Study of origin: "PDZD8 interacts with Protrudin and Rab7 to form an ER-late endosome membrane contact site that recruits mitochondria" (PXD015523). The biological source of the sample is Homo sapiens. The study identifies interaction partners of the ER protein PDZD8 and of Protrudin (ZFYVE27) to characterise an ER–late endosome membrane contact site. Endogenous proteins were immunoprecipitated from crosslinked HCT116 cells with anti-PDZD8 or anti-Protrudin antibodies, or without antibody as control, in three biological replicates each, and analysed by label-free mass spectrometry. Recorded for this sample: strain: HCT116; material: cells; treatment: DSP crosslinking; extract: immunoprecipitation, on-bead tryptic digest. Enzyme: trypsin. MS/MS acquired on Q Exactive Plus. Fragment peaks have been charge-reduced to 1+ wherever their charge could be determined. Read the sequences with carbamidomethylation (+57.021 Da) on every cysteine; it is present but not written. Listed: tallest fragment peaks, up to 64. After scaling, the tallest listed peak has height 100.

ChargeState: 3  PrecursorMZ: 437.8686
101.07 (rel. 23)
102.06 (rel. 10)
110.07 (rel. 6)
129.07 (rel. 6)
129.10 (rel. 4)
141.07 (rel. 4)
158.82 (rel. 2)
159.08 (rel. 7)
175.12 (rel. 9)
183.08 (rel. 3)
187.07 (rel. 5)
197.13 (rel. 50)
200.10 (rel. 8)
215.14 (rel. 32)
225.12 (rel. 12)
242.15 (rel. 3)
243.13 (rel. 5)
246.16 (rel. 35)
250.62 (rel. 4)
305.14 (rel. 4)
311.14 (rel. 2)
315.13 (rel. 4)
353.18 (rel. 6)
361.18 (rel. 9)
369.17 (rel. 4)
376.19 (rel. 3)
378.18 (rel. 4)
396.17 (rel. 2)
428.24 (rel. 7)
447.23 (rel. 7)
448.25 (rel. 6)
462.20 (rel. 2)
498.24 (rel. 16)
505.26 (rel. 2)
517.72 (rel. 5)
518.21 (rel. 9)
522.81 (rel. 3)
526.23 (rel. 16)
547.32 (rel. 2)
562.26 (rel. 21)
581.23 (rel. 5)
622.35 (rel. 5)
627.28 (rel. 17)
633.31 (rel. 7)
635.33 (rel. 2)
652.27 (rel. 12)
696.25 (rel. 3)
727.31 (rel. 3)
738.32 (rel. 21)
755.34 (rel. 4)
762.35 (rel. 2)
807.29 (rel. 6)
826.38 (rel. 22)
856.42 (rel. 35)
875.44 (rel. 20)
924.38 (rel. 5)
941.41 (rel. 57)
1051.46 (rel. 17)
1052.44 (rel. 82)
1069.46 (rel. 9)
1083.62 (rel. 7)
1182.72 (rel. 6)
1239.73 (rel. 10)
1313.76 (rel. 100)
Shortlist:
#1 ELQDAQEHDAR	near certain
PTMs: none; Share of listed intensity explained: 55%; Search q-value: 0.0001; From protein: Tyrosine-protein phosphatase non-receptor type 23 (PTPN23, Q9H3S7); Position in protein: 1197-1207; Organism: Homo sapiens
Interpreted peaks: immonium Q 101.07 | a1 102.06 | immonium H 110.07 | DA-CO internal 159.08 | y1 175.12 | DA internal 187.07 | AQ internal 200.10 | a2 215.14 | b2-H2O 225.12 | LQ internal 242.15 | b2 243.13 | y2 246.16 | y5-H2O++ 305.14 | QDA internal 315.13 | b3-H2O 353.18 | y3 361.18 | y6-H2O++ 369.17 | y6++ 378.18 | y8-H2O++ 462.20 | y4 498.24 | y9-H2O++ 526.23 | y5 627.28 | y6-NH3 738.32 | y6 755.34 | y7 826.38 | y8-NH3 924.38 | y8 941.41 | y9-H2O 1051.46 | y9-NH3 1052.44 | y9 1069.46